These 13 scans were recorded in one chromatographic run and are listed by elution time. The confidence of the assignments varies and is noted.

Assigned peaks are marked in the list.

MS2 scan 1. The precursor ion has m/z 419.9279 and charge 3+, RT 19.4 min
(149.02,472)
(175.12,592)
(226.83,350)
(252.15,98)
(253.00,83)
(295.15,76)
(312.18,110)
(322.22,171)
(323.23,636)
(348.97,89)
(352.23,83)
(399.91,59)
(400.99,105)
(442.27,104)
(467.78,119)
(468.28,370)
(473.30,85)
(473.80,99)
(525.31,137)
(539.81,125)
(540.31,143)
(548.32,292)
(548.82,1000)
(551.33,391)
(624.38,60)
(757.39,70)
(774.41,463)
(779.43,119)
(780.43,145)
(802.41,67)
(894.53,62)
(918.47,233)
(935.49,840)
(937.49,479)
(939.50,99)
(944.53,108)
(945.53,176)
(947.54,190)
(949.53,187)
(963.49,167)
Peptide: no confident match

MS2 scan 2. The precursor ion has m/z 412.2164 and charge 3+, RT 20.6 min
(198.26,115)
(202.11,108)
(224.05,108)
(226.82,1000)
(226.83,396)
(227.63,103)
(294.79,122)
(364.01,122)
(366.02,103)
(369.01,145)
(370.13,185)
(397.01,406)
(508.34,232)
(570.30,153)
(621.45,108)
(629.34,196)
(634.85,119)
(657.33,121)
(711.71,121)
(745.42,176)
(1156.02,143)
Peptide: no peptide assigned

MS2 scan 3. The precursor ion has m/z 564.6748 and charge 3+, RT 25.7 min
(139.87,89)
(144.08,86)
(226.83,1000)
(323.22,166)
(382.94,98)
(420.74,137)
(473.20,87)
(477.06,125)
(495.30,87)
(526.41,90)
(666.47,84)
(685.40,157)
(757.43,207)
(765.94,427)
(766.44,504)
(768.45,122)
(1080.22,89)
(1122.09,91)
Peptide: unassigned

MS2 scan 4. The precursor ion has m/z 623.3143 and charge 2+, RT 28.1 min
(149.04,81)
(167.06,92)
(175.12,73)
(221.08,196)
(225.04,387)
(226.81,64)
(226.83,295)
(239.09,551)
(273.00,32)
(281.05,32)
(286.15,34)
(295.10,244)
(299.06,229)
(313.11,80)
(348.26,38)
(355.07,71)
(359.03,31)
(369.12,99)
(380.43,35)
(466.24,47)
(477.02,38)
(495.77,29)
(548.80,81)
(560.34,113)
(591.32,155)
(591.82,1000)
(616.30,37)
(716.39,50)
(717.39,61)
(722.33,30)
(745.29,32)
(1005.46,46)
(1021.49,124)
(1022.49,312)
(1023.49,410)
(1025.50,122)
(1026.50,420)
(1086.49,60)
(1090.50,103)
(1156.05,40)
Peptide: unknown

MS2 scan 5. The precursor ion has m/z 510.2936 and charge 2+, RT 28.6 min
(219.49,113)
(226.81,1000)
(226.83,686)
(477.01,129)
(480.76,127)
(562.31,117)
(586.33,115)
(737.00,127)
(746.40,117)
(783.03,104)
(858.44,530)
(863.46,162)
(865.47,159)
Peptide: unassigned

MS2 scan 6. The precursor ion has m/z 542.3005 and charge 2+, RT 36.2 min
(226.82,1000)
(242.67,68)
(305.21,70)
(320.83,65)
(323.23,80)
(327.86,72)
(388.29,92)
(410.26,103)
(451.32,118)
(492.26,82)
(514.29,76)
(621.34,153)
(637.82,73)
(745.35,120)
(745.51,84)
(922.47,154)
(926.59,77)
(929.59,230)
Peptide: unidentified

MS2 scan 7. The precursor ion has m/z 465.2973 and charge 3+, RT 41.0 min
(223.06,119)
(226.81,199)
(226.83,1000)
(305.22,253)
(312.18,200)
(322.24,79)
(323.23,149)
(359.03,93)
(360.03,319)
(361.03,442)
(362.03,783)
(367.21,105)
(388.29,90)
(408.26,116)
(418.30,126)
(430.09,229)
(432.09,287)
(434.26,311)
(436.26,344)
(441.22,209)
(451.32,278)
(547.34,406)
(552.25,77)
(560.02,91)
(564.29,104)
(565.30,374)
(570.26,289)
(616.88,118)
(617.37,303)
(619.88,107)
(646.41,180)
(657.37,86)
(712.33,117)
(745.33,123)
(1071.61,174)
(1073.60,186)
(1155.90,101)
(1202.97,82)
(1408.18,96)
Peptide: unknown

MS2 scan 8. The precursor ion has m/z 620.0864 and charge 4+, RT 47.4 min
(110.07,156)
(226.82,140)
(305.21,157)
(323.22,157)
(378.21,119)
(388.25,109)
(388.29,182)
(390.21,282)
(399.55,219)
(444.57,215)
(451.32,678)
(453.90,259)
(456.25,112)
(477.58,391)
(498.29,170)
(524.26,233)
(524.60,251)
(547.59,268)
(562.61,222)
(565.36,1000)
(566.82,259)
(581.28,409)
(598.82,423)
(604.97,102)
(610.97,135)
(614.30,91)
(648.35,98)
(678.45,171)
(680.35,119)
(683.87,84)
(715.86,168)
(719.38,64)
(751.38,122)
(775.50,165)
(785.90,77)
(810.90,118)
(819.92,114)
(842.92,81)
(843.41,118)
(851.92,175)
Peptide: no reliable match

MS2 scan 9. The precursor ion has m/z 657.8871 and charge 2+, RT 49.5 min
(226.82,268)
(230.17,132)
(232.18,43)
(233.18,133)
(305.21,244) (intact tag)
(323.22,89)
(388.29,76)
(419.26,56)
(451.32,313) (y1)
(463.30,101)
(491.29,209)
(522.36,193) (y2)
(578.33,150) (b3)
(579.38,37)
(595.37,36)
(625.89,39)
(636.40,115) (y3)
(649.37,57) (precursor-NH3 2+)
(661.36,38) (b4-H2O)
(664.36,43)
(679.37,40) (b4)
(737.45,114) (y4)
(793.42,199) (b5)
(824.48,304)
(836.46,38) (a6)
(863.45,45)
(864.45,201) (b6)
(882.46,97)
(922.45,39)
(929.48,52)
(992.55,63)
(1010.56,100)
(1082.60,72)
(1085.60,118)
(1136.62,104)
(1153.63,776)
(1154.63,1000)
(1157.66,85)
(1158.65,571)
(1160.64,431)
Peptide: (+304.21)-AMATNAK(+304.21)
Chance of being right: 60%

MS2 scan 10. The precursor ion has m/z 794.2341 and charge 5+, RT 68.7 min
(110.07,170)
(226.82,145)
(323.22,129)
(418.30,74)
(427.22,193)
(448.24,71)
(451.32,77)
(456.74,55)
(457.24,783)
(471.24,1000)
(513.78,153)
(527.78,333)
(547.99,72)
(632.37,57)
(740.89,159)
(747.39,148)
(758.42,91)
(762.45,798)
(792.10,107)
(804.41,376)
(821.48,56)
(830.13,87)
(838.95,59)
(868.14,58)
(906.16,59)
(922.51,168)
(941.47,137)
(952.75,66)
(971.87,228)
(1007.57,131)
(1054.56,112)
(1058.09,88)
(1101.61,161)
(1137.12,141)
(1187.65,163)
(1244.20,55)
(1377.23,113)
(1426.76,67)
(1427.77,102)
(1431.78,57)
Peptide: no reliable match

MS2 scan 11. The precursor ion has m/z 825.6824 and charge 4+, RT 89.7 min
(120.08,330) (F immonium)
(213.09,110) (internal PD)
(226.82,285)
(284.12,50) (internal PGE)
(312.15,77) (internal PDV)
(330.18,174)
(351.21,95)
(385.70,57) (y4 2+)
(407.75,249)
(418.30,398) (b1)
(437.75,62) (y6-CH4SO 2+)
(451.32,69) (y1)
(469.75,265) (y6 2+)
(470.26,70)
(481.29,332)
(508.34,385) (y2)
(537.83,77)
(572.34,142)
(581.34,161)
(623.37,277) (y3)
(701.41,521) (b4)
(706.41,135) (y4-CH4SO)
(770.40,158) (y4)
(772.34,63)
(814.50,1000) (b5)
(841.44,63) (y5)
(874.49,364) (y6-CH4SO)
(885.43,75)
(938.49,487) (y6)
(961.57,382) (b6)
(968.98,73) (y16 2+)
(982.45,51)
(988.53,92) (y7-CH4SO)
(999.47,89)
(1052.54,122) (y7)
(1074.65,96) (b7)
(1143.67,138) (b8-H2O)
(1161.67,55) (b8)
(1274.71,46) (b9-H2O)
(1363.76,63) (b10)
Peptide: (+304.21)-LPGELFISMAPDVGTSTNLNPAM(+15.99)DGK(+304.21)
Chance of being right: 99%
Elemental formula: C132[13C]14H237N31[15N]4O46S2
Calculated monoisotopic mass: 3298.7074 Da
Cleavages seen: 14 of 25
Protein match: Pyruvate dehydrogenase E1 component (ace, Q6MQR6)
Position in protein: 492-517
Organism: Bdellovibrio bacteriovorus

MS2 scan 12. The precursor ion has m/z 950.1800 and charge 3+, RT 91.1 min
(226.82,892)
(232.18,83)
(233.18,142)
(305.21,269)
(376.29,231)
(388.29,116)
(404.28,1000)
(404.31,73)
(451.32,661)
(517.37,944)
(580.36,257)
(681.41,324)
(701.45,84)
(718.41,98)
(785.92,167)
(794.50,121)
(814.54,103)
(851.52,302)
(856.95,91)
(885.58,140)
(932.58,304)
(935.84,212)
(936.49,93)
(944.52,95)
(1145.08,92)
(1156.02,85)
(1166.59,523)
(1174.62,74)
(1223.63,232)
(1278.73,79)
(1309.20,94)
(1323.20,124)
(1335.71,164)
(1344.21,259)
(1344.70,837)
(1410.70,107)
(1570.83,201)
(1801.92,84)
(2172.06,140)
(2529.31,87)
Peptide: none found

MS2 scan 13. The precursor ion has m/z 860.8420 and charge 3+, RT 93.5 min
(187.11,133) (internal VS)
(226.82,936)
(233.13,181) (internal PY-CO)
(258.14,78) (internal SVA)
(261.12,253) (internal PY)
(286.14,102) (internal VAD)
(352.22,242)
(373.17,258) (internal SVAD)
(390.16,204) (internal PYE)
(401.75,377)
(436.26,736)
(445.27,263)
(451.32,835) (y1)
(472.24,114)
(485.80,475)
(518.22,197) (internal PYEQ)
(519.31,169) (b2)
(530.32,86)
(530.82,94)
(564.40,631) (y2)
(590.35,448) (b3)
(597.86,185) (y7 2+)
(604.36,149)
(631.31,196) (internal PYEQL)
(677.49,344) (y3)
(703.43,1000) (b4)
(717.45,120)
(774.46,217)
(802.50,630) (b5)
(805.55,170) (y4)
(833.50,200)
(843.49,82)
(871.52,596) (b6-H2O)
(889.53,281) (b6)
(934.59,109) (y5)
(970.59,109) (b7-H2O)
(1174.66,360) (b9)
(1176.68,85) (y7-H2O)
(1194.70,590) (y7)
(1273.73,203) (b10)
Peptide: (+304.21)-VDAIVSVADVIPYEQLIK(+304.21)
Chance of being right: 99%
Elemental formula: C107[13C]14H200N22[15N]4O34
Calculated monoisotopic mass: 2579.5071 Da
Cleavages seen: 13 of 17
Protein match: TolR protein (tolR, Q6MPL3)
Position in protein: 120-137
Organism: Bdellovibrio bacteriovorus

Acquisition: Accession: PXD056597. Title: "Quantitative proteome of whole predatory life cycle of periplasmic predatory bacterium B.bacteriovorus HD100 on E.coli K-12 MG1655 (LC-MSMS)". The sample is from Bdellovibrio bacteriovorus HD100. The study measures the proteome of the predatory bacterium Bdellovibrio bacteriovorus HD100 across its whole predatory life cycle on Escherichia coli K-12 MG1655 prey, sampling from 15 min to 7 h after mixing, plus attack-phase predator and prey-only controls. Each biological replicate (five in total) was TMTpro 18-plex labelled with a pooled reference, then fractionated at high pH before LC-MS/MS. Conditions of this sample: strain: HD100 and K-12 MG1655; material: cell pellet; genotype: wild type; medium: Ca/HEPES buffer. Digestion: trypsin. Mass spectrometer used: Orbitrap Fusion Lumos.